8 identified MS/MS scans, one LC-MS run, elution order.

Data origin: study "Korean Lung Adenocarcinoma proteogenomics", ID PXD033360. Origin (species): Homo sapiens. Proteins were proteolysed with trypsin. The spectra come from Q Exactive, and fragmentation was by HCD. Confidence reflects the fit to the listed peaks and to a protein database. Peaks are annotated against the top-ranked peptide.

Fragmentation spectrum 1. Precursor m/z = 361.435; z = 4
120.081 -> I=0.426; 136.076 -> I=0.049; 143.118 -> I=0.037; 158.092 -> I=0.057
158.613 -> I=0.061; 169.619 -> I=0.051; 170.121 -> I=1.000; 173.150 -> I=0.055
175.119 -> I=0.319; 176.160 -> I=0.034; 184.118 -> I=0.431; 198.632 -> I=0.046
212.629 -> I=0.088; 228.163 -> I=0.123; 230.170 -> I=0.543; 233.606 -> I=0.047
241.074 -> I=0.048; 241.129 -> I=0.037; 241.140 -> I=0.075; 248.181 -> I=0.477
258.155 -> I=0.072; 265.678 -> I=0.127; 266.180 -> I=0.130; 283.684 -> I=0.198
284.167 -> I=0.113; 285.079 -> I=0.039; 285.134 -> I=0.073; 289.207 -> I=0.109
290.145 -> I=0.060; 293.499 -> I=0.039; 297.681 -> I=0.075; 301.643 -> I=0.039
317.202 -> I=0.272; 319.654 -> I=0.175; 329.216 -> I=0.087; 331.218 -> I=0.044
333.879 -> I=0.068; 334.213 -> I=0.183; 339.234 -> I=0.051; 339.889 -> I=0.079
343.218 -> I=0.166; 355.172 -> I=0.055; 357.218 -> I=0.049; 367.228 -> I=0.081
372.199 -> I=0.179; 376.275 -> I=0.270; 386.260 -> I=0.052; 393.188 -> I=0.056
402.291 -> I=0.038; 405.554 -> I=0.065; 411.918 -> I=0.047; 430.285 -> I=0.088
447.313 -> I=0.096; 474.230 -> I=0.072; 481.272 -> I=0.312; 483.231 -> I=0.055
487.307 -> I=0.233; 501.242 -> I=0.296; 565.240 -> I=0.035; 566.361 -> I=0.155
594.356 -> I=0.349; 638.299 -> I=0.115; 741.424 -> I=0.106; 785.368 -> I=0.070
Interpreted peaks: 175.119 -> y1+, 565.240 -> y4+, 367.228 -> b1+, 184.118 -> b1++, 212.629 -> b2++, 481.272 -> b3+, 241.140 -> b3++, 594.356 -> b4+, 297.681 -> b4++, 741.424 -> b5+, 293.499 -> b6+++, 158.092 -> y1-NH3+, 258.155 -> y2-CH4SO+, 372.199 -> y3-CH4SO+, 501.242 -> y4-CH4SO+, 638.299 -> y5-CH4SO+, 785.368 -> y6-CH4SO+, 339.234 -> a1+, 566.361 -> a4+, 120.081 -> immonium F, 230.170 -> tag ion
Best candidate: (tmt)-HGGLFHENM(ox)R 98%
PTMs: a TMT 6/10/11-plex tag on the N-terminus and oxidation on M9
Molecular formula: C59[13C]4H96N19[15N]O17S
Share of listed intensity explained: 43%
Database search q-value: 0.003
Order not shown by the fragments: E7-M9

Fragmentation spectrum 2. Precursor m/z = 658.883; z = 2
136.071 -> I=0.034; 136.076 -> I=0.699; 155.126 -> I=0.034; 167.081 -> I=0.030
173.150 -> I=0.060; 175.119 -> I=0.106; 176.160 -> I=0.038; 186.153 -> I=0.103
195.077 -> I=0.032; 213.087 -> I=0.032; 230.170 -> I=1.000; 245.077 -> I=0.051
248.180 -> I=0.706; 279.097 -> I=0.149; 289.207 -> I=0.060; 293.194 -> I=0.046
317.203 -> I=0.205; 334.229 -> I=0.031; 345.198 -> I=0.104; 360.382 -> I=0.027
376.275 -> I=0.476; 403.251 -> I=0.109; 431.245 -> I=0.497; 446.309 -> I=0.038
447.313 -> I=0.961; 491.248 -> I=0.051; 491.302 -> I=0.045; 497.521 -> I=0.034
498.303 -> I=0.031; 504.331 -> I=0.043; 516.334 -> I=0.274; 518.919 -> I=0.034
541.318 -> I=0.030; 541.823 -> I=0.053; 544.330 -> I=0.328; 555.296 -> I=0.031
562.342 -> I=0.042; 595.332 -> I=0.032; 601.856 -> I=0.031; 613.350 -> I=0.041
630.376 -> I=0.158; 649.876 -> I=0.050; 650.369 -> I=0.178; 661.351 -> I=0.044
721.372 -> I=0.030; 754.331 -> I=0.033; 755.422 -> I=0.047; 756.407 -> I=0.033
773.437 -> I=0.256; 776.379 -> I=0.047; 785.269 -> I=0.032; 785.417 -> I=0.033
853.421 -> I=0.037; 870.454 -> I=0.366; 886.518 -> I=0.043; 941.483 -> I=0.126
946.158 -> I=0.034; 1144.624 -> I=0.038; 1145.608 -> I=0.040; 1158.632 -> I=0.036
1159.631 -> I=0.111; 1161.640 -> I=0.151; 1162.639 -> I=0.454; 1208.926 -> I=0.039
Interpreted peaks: 376.275 -> y1+, 447.313 -> y2+, 562.342 -> y3+, 773.437 -> y5+, 886.518 -> y6+, 317.203 -> b1+, 431.245 -> b2+, 544.330 -> b3+, 755.422 -> b5+, 870.454 -> b6+, 941.483 -> b7+, 756.407 -> y5-NH3+, 853.421 -> b6-NH3+, 289.207 -> a1+, 403.251 -> a2+, 516.334 -> a3+, 649.876 -> precursor-H2O++, 650.369 -> precursor-NH3++, 213.087 -> int PD, 230.170 -> tag ion
Best candidate: (tmt)-SNLNPDAK(tmt) 98%
PTMs: a TMT 6/10/11-plex tag on the N-terminus and a TMT 6/10/11-plex tag on K8
Molecular formula: C51[13C]8H99N13[15N]2O18
Share of listed intensity explained: 56%
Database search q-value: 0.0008
Order not shown by the fragments: N4-P5

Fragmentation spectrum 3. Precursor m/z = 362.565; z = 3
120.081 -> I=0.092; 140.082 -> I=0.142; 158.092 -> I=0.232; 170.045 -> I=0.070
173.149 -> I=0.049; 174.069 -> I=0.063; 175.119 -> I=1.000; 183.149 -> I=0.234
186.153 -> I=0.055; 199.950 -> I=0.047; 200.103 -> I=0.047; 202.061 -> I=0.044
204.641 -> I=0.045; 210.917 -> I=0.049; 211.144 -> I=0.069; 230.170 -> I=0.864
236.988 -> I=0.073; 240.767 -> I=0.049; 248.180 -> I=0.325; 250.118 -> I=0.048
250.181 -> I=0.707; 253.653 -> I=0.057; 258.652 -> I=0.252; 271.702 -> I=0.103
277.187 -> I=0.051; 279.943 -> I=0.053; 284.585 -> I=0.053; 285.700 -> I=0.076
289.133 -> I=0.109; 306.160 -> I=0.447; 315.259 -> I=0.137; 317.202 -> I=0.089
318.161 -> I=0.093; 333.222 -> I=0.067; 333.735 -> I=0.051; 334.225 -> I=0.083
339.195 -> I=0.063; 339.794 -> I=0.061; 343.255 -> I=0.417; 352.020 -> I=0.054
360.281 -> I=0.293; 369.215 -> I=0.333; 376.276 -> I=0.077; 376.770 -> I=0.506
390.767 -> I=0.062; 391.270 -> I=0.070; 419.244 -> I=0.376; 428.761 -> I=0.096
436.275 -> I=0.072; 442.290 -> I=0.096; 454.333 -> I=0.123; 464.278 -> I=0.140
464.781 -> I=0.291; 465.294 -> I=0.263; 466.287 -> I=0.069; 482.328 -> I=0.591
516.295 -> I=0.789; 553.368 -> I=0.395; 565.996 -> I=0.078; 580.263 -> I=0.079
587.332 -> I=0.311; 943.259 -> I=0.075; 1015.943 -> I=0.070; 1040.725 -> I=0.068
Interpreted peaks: 175.119 -> y1+, 306.160 -> y2+, 419.244 -> y3+, 516.295 -> y4+, 258.652 -> y4++, 587.332 -> y5+, 343.255 -> b1+, 250.181 -> b2++, 285.700 -> b3++, 334.225 -> b4++, 390.767 -> b5++, 158.092 -> y1-NH3+, 289.133 -> y2-NH3+, 482.328 -> b2-NH3+, 553.368 -> b3-NH3+, 277.187 -> b3-NH3++, 315.259 -> a1+, 183.149 -> int PI-CO, 211.144 -> int PI, 230.170 -> tag ion
Best candidate: (tmt)-IRAPIMR 99%
PTMs: a TMT 6/10/11-plex tag on the N-terminus
Molecular formula: C45[13C]4H89N14[15N]O10S
Share of listed intensity explained: 60%
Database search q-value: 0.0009
Order not shown by the fragments: none

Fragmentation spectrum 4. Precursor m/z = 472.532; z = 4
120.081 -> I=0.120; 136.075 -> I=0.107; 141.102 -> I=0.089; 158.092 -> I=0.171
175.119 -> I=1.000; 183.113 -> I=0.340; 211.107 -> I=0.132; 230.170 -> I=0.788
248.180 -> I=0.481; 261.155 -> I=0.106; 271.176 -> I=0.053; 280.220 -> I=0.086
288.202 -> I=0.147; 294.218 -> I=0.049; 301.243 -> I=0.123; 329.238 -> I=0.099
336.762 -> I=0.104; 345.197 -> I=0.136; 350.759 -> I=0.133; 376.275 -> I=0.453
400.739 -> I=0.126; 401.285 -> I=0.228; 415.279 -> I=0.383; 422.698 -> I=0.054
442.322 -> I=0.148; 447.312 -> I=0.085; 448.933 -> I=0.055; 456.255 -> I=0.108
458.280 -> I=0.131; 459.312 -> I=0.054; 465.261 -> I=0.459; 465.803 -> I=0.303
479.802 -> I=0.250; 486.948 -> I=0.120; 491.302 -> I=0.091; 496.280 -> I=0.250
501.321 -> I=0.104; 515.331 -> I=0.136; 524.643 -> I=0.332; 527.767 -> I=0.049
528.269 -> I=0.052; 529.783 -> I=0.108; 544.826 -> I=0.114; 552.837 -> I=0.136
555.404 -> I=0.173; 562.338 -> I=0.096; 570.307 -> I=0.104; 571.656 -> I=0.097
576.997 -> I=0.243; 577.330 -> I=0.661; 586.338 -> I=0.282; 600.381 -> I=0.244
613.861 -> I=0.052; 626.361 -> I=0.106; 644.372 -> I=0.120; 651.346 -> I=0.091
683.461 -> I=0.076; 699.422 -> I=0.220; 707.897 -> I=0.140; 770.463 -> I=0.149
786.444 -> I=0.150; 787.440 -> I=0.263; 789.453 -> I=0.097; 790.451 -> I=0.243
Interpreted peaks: 175.119 -> y1+, 288.202 -> y2+, 401.285 -> y3+, 515.331 -> y4+, 644.372 -> y5+, 400.739 -> y6++, 465.261 -> y7++, 529.783 -> y8++, 294.218 -> b1++, 350.759 -> b2++, 415.279 -> b3++, 479.802 -> b4++, 496.280 -> b8+++, 158.092 -> y1-NH3+, 271.176 -> y2-NH3+, 626.361 -> y5-H2O+, 456.255 -> y7-H2O++, 613.861 -> b6-NH3++, 230.170 -> tag ion
Best candidate: (tmt)-K(tmt)LEEERENLLR 99%
PTMs: a TMT 6/10/11-plex tag on the N-terminus and a TMT 6/10/11-plex tag on K1
Molecular formula: C76[13C]8H145N21[15N]2O25
Share of listed intensity explained: 38%
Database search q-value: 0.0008
Order not shown by the fragments: none

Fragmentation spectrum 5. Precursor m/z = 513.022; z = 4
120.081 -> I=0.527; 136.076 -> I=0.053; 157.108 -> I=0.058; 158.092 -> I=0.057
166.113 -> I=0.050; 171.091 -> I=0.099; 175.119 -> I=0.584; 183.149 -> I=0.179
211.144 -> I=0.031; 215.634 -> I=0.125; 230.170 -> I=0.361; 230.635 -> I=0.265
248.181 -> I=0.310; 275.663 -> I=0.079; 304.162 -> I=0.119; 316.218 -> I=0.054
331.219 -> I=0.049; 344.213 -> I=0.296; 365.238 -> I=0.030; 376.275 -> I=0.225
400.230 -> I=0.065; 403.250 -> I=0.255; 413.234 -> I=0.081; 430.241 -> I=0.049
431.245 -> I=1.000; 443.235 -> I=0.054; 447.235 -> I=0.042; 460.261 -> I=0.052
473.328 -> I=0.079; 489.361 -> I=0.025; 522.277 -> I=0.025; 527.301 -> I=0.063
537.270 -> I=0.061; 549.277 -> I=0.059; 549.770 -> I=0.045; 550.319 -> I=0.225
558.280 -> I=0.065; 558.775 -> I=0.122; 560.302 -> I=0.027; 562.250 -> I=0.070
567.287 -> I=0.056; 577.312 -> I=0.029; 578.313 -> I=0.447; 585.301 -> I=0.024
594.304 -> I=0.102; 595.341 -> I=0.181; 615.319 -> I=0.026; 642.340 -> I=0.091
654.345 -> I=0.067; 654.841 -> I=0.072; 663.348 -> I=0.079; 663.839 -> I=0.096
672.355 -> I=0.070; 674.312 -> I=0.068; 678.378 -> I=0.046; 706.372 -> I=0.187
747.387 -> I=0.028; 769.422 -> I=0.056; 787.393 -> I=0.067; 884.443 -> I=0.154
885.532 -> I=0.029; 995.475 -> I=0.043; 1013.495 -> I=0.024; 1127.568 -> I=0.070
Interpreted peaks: 175.119 -> y1+, 331.219 -> y2+, 166.113 -> y2++, 460.261 -> y3+, 230.635 -> y3++, 567.287 -> y9++, 672.355 -> y11++, 344.213 -> b1+, 431.245 -> b2+, 578.313 -> b3+, 706.372 -> b4+, 157.108 -> y1-H2O+, 158.092 -> y1-NH3+, 443.235 -> y3-NH3+, 558.280 -> y9-H2O++, 558.775 -> y9-NH3++, 615.319 -> y10-NH3++, 663.348 -> y11-H2O++, 663.839 -> y11-NH3++, 413.234 -> b2-H2O+, 560.302 -> b3-H2O+, 316.218 -> a1+, 403.250 -> a2+, 550.319 -> a3+, 678.378 -> a4+, 183.149 -> int PI-CO, 211.144 -> int PI, 120.081 -> immonium F, 230.170 -> tag ion
Best candidate: (tmt)-NSFQPISSLRDDERR 99%
PTMs: a TMT 6/10/11-plex tag on the N-terminus
Molecular formula: C83[13C]4H142N27[15N]O29
Share of listed intensity explained: 66%
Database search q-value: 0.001
Order not shown by the fragments: P5-I6, S7-D12

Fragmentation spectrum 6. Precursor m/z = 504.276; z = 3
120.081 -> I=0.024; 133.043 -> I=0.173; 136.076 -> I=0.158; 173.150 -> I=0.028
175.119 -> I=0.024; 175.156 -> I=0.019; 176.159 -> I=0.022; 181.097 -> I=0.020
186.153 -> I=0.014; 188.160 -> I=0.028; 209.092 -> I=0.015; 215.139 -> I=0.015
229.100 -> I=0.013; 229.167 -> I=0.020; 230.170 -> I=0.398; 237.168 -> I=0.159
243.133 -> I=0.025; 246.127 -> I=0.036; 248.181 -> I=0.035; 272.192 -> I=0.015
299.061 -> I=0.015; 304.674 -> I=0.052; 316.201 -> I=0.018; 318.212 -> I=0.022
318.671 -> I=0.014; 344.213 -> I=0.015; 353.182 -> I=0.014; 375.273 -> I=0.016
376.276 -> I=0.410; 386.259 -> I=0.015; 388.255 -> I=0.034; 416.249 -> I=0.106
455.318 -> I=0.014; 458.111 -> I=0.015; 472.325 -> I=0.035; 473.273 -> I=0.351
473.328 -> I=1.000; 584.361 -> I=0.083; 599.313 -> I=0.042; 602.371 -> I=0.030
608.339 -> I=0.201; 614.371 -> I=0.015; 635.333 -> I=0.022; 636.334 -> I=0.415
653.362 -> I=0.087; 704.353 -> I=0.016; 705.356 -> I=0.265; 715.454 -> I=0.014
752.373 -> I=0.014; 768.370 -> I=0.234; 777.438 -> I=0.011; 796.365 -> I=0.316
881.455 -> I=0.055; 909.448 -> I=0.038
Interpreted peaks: 376.276 -> y1+, 473.328 -> y2+, 237.168 -> y2++, 602.371 -> y3+, 715.454 -> y4+, 416.249 -> b1+, 473.273 -> b2+, 636.334 -> b3+, 796.365 -> b4+, 909.448 -> b5+, 455.318 -> y2-H2O+, 584.361 -> y3-H2O+, 388.255 -> a1+, 608.339 -> a3+, 768.370 -> a4+, 881.455 -> a5+, 215.139 -> int LE-CO, 243.133 -> int LE, 133.043 -> immonium C(cam), 136.076 -> immonium Y, 230.170 -> tag ion
Best candidate: (tmt)-WGYC(cam)LEPK(tmt) 99%
PTMs: a TMT 6/10/11-plex tag on the N-terminus, carbamidomethylation on C4 and a TMT 6/10/11-plex tag on K8
Molecular formula: C65[13C]8H109N13[15N]2O17S
Share of listed intensity explained: 81%
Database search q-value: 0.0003
Order not shown by the fragments: none

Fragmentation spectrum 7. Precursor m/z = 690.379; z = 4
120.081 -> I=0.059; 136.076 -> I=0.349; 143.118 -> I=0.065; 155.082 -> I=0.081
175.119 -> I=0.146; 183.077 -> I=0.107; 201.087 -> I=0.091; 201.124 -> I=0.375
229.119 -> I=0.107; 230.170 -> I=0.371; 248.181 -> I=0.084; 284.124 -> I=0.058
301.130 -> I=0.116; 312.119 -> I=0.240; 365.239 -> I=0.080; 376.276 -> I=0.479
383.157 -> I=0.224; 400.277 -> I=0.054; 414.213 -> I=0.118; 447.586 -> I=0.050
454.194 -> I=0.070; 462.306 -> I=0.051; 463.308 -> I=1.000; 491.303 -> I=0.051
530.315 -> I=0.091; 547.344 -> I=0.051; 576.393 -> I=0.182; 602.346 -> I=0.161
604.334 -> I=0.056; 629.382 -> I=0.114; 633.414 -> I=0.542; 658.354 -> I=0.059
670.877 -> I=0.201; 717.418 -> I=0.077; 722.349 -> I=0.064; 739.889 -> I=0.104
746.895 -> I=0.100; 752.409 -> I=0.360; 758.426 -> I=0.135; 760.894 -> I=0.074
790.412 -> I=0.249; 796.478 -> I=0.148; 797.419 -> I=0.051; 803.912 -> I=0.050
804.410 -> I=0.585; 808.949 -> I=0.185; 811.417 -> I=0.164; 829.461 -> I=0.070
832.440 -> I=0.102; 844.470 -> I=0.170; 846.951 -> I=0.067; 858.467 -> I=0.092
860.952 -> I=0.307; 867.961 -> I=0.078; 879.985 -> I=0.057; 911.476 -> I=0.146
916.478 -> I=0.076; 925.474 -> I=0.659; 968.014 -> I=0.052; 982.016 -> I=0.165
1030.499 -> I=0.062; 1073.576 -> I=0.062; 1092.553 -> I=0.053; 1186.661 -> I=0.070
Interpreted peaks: 376.276 -> y1+, 463.308 -> y2+, 576.393 -> y3+, 633.414 -> y4+, 796.478 -> y5+, 604.334 -> y19++++, 1186.661 -> b9+, 658.354 -> b10++, 739.889 -> b11++, 804.410 -> b12++, 860.952 -> b13++, 925.474 -> b14++, 982.016 -> b15++, 183.077 -> int EA-H2O, 201.087 -> int EA, 201.124 -> int IS, 136.076 -> immonium Y, 230.170 -> tag ion
Best candidate: (tmt)-DITGLREATEYEIELYGISK(tmt) 99%
PTMs: a TMT 6/10/11-plex tag on the N-terminus and a TMT 6/10/11-plex tag on K20
Molecular formula: C118[13C]8H202N26[15N]2O40
Share of listed intensity explained: 54%
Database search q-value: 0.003
Order not shown by the fragments: I2-T9

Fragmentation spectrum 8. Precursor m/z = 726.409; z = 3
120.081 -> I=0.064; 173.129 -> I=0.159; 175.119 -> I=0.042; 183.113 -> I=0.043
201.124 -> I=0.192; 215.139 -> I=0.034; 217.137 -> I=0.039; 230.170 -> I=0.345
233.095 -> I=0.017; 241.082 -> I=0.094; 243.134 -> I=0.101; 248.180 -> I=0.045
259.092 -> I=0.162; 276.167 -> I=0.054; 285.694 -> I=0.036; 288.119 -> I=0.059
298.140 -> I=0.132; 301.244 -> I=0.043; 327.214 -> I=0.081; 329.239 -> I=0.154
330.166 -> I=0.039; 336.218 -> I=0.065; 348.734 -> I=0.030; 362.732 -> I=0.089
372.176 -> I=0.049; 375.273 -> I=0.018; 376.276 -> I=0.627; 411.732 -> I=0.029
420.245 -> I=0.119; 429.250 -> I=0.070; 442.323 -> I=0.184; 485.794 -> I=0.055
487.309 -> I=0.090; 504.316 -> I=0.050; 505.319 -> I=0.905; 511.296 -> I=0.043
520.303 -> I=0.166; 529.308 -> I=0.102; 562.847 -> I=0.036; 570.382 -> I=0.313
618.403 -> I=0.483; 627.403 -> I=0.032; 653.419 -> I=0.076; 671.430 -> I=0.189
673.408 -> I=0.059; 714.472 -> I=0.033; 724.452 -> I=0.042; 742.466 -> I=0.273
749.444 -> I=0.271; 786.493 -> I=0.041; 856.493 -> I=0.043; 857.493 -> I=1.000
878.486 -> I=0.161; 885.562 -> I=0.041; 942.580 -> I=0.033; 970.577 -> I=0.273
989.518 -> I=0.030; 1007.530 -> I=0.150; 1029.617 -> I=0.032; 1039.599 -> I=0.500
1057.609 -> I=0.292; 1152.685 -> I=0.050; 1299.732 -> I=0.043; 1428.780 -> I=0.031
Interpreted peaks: 376.276 -> y1+, 505.319 -> y2+, 618.403 -> y3+, 749.444 -> y4+, 878.486 -> y5+, 1007.530 -> y6+, 329.239 -> b1+, 442.323 -> b2+, 570.382 -> b3+, 671.430 -> b4+, 742.466 -> b5+, 857.493 -> b6+, 970.577 -> b7+, 1057.609 -> b8+, 1299.732 -> b10+, 1428.780 -> b11+, 487.309 -> y2-H2O+, 989.518 -> y6-H2O+, 653.419 -> b4-H2O+, 724.452 -> b5-H2O+, 1039.599 -> b8-H2O+, 1152.685 -> b9-H2O+, 301.244 -> a1+, 714.472 -> a5+, 942.580 -> a7+, 1029.617 -> a8+, 173.129 -> int IS-CO, 183.113 -> int IS-H2O, 201.124 -> int IS, 215.139 -> int IE-CO, 241.082 -> int EE-H2O, 243.134 -> int IE, 259.092 -> int EE, 288.119 -> int TAD, 330.166 -> int SIE, 372.176 -> int IEE, 230.170 -> tag ion
Best candidate: (tmt)-VLQTADISIEEMIEK(tmt) 99%
PTMs: a TMT 6/10/11-plex tag on the N-terminus and a TMT 6/10/11-plex tag on K15
Molecular formula: C90[13C]8H167N19[15N]2O31S
Share of listed intensity explained: 83%
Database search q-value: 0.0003
Order not shown by the fragments: none